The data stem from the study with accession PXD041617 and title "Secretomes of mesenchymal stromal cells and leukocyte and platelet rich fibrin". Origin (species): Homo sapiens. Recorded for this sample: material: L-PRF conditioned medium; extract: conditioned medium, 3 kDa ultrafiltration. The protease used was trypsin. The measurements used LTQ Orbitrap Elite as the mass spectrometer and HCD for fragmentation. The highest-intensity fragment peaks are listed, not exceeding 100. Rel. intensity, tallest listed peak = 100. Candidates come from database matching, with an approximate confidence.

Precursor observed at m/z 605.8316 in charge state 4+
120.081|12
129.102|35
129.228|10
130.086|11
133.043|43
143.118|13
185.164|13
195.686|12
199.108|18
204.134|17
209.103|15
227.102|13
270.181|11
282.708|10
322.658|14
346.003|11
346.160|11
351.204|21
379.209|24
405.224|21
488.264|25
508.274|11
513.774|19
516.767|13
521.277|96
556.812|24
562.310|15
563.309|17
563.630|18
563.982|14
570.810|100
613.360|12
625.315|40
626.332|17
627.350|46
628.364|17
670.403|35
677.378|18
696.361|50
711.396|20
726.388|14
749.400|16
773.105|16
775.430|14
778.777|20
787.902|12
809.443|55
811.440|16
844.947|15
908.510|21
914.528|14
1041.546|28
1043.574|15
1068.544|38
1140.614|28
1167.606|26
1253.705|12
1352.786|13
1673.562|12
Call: PENFRLLGNVLVC(cam)VLAHHFGK - 0.99
Mods: carbamidomethylation on C13
Formula: C111H174N32O27S
Monoisotopic mass: 2419.2947 Da
Mass error: +1.1 ppm
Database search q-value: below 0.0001
Species: Homo sapiens
Residues the ladder does not order: P1-E2, N3-R5, L7-N9, G20-K21
Annotated peaks:
120.081 F immonium
129.102 y1-H2O
130.086 y1-NH3
133.043 C(cam) immonium
199.108 a2
204.134 y2
209.103 int(AH)
227.102 b2
322.658 b5(2+)
346.160 int(AHH)
351.204 y3
379.209 b6(2+)
405.224 y7(2+)
488.264 y4
521.277 b9(2+)
570.810 b10(2+)
625.315 y5
627.350 b11(2+)
696.361 y6
809.443 y7
908.510 y8
1041.546 b9
1068.544 y9
1140.614 b10
1167.606 y10
1253.705 b11
1352.786 b12